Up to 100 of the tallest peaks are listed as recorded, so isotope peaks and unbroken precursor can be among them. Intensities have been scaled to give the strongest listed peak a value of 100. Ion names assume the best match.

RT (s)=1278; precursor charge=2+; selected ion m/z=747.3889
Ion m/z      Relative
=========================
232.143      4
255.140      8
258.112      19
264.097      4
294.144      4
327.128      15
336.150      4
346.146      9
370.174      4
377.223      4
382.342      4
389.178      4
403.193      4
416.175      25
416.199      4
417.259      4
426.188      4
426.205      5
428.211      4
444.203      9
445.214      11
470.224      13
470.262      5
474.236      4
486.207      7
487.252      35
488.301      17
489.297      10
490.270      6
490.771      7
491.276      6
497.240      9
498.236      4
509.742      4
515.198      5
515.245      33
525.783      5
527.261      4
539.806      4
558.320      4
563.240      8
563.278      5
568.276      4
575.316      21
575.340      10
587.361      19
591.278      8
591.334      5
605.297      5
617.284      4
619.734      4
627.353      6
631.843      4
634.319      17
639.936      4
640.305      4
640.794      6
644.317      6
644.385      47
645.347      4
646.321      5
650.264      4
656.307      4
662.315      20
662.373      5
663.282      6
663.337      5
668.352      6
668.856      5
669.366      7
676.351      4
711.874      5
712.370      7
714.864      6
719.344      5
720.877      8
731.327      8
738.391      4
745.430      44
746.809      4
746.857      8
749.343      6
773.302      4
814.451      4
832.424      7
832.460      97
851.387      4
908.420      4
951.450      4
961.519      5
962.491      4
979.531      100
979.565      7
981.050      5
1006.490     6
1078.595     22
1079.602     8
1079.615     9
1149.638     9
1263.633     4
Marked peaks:
  232.143 y(2)
  417.259 y(3)
  488.301 y(4)
  587.361 y(5)
  644.385 y(6)
  745.430 y(7)
  832.460 y(8)
  979.531 y(9)
  490.270 y(9)++
  1078.595 y(10)
  539.806 y(10)++
  1149.638 y(11)
  575.316 y(11)++
  668.352 y(13)++
  711.874 y(14)++
  416.175 b(5)
  515.245 b(6)
  662.315 b(7)
  749.343 b(8)
  1006.490 b(11)
  627.353 y(6)-NH3
  814.451 y(8)-H2O
  961.519 y(9)-H2O
  962.491 y(9)-NH3
  327.128 b(4)-H2O
  497.240 b(6)-H2O
  644.317 b(7)-H2O
  731.327 b(8)-H2O
  487.252 a(6)
  634.319 a(7)
  738.391 precursor-H2O++
  490.771 y(9)++ M+1
  491.276 y(9)++ M+2
  668.856 y(13)++ M+1
  712.370 y(14)++ M+1
  1079.602 y(10) M+1
Candidates, best first:
1) ASGEAVFSTGVAK[+57.0215]GR: 75%
2) other: 25%
Observed mass: 1492.763 Da

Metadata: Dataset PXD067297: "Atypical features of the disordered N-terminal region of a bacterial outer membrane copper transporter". The analysed material came from Caulobacter vibrioides NA1000. Sample conditions: strain: NA1000; medium: PYE. Enzyme: trypsin. The peptides were measured on timsTOF Pro.